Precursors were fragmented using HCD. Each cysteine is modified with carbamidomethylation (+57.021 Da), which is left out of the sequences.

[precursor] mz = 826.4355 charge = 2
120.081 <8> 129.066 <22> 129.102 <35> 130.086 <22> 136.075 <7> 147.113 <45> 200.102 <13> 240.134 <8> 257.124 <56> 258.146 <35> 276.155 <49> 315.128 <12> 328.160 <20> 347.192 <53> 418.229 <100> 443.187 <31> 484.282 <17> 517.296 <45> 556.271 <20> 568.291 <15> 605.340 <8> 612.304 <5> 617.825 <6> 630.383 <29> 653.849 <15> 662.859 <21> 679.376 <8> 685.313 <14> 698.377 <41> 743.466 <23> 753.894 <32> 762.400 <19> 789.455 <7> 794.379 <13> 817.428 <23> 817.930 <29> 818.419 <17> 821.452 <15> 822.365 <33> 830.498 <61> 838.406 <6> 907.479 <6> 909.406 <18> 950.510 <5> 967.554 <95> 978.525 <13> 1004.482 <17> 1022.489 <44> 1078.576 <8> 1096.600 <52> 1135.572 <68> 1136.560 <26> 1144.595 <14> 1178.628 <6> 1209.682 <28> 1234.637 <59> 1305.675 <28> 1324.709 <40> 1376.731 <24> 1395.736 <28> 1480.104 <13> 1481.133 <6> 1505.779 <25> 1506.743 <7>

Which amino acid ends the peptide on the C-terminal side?
K, that is, lysine.

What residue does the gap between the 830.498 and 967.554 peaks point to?
The gap is 137.056, which matches histidine (H), residue mass 137.059.

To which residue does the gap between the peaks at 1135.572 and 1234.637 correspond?
The gap amounts to 99.065; the matching residue is valine (V) at residue mass 99.068.

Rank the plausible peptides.
GAQADLEHSLLVAAEK
Confidence: very high

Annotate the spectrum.
129.066,b(2)
129.102,y(1)-H2O
130.086,y(1)-NH3
147.113,y(1)
200.102,internal AQ
257.124,b(3)
258.146,y(2)-H2O
276.155,y(2)
315.128,internal QAD
328.160,b(4)
347.192,y(3)
418.229,y(4)
443.187,b(5)
484.282,y(9)^2
517.296,y(5)
556.271,b(6)
568.291,b(11)^2
605.340,y(11)^2
617.825,b(12)^2
630.383,y(6)
653.849,y(12)-H2O^2
662.859,y(12)^2
685.313,b(7)
698.377,y(13)^2
743.466,y(7)
753.894,y(14)-NH3^2
762.400,y(14)^2
817.428,p-H2O^2
817.930,p-NH3^2
830.498,y(8)
909.406,b(9)
967.554,y(9)
1004.482,b(10)-H2O
1022.489,b(10)
1096.600,y(10)
1135.572,b(11)
1209.682,y(11)
1234.637,b(12)
1305.675,b(13)
1324.709,y(12)
1395.736,y(13)

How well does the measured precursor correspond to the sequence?
With a calculated m/z of 826.4361, the error comes to -0.8 ppm.

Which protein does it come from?
Pro-opiomelanocortin (POMC, P01189), residues 200 to 215.

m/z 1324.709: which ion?
m/z 1324.709: y(12), the last 12 residues (DLEHSLLVAAEK), charge 1+.

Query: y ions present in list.
y1, y2, y3, y4, y5, y6, y7, y8, y9, y10, y11, y12, y13 and y14.